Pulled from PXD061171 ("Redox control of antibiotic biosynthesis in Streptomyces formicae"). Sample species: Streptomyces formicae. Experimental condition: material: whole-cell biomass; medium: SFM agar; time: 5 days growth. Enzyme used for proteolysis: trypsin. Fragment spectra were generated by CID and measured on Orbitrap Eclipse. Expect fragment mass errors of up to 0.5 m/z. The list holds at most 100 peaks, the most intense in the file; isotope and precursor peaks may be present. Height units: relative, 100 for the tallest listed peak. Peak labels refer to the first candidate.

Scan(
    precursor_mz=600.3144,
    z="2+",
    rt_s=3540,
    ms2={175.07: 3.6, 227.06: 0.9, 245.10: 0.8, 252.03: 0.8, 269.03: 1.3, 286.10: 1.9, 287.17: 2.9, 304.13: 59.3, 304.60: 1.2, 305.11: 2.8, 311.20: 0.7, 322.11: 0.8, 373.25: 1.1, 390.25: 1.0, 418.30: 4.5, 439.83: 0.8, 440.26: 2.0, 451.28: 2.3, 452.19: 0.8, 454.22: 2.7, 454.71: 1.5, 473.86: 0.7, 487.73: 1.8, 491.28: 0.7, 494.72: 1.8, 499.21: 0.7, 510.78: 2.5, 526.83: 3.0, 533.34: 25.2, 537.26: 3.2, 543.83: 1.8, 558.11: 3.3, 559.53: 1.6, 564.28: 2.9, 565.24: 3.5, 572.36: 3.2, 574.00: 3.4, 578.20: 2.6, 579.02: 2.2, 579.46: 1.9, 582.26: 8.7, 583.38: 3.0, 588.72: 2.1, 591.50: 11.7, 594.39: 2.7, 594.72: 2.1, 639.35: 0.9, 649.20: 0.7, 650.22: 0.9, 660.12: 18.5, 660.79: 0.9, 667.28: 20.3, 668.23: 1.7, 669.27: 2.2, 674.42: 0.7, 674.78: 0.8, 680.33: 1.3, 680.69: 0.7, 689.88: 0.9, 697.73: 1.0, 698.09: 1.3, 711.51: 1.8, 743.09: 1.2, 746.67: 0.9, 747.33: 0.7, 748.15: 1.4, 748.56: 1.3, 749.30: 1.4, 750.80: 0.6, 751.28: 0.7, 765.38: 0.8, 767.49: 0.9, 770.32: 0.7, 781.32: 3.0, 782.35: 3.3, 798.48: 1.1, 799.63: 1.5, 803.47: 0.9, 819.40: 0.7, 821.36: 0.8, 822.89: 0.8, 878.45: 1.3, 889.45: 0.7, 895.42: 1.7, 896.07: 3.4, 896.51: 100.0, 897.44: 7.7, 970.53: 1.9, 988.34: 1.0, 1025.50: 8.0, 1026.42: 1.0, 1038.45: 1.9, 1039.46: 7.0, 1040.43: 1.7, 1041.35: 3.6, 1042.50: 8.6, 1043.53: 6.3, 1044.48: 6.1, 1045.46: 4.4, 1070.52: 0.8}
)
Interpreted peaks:
m/z 896.51: b(5)
m/z 304.13: y(2)
m/z 533.34: b(2)
m/z 667.28: y(5)
m/z 591.50: precursor-H2O++
m/z 1025.50: b(6)
m/z 897.44: b(5) iso1
m/z 418.30: b(1)
m/z 175.07: y(1)
m/z 782.35: y(6)
m/z 781.32: b(4)
m/z 287.17: y(2)-NH3
m/z 668.23: y(5) iso1
m/z 1026.42: b(6) iso1
Ranked matches:
1) [+304.2071]-IDFTDER: 99%
Modifications: a TMTpro tag on the N-terminus
Chemical formula: C46[13C]7H83N11[15N]2O18
Theoretical neutral mass: 1198.6155 Da
Precursor error: -1.0 ppm
Cleavages seen: 5 of 6
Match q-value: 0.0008
Neutral mass: 1198.614 Da